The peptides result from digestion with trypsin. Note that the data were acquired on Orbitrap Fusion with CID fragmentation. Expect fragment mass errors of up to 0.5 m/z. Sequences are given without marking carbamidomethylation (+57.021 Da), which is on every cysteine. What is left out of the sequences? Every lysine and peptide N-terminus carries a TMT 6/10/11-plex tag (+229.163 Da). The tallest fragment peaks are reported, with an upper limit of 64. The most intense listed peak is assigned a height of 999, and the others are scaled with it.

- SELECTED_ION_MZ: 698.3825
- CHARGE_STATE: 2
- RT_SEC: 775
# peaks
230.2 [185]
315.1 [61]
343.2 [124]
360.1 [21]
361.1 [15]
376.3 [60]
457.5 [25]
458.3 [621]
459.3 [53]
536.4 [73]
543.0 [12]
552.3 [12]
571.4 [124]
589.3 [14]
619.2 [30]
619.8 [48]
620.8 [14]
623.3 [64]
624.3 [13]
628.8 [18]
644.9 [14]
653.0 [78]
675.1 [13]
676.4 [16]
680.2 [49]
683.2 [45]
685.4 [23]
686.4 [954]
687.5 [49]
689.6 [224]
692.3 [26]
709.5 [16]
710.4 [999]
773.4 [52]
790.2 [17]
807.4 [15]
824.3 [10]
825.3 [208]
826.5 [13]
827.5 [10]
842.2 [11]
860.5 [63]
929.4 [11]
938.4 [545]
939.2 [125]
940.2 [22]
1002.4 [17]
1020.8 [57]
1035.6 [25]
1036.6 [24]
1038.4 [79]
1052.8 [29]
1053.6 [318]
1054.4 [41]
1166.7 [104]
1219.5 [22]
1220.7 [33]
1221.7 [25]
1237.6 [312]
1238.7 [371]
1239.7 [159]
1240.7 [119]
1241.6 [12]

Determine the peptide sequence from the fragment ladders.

The 2+ precursor at m/z 698.3825 corresponds to a neutral mass of 1394.750 Da.

With water plus a proton (19.018) as the starting point, the y ladder from the C-terminus reads:
y1 376.3: +357.3 = K(+229.16)
y2 536.4: +160.1 = C(+57.02)
y3 623.3: +86.9 = S
y4 710.4: +87.1 = S
y5 825.3: +114.9 = D
y6 938.4: +113.1 = L/I
y7 1053.6: +115.2 = D
From the end of the y ladder to the whole peptide (MH+): 342.2 = L/I with the terminal +229.16

b-ion ladder, read starting at the N-terminus, from a single proton (1.007):
b1 343.2: +342.2 = L/I with the terminal +229.16
b2 458.3: +115.1 = D
b3 571.4: +113.1 = L/I
b4 686.4: +115.0 = D
b5 773.4: +87.0 = S
b6 860.5: +87.1 = S
Remaining mass between the last b ion and MH+ - H2O: 517.2 = possibly C(+57.02) + K(+229.16) (order not shown)

This spectrum was matched to LDLDSSCK, which has a computed mass of 1394.748 Da. These steps cannot tell L from I.

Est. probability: 99%
Identified fragments:
  315.1 a1
  343.2 b1
  376.3 y1
  458.3 b2
  459.3 b2 iso1
  536.4 y2
  571.4 b3
  623.3 y3
  624.3 y3 iso1
  686.4 b4
  687.5 b4 iso1
  689.6 precursor-H2O(2+)
  692.3 y4-H2O
  710.4 y4
  773.4 b5
  825.3 y5
  826.5 y5 iso1
  860.5 b6
  938.4 y6
  1035.6 y7-H2O
  1053.6 y7
  1054.4 y7 iso1